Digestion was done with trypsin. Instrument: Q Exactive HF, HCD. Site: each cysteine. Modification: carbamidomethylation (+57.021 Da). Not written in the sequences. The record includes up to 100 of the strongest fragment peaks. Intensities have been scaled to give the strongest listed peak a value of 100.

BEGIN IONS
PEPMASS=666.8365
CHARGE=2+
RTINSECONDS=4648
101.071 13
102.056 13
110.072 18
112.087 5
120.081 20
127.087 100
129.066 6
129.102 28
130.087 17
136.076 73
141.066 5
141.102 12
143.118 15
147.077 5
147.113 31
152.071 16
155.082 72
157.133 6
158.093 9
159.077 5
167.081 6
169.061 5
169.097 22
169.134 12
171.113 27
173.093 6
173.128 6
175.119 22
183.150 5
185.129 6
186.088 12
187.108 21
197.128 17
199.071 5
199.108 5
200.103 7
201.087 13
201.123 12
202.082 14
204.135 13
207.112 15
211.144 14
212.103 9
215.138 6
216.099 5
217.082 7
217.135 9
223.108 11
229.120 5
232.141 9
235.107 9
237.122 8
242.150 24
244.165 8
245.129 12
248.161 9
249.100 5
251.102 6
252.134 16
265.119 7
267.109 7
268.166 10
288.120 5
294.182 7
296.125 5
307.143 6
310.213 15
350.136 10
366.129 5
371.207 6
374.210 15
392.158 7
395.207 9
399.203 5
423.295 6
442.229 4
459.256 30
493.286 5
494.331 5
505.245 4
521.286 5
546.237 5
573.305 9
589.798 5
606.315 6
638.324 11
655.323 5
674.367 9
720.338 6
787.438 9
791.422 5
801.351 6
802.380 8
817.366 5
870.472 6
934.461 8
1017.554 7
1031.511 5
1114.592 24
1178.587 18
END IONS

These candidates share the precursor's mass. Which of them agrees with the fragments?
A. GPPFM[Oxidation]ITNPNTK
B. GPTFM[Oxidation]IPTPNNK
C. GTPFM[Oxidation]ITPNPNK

Choose A, GPPFM[Oxidation]ITNPNTK.

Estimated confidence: 99%
Annotated peaks: 127.087 [a2]; 155.082 [b2]; 147.113 [y1]; 459.256 [y4]; 129.102 [y1-H2O]; 1114.592 [y10-CH4SO]; 120.081 [imm F]; 1178.587 [y10]; 130.087 [y1-NH3]; 252.134 [b3]; 638.324 [y11²⁺]; 248.161 [y2]; 787.438 [y7]; 573.305 [y5]; 934.461 [y8]; 371.207 [a4]; 870.472 [y8-CH4SO]; 720.338 [int PFM[Oxidation]ITN]; 399.203 [b4]; 589.798 [y10²⁺]; 546.237 [b5]; 442.229 [y4-NH3]; 505.245 [int PFM[Oxidation]I]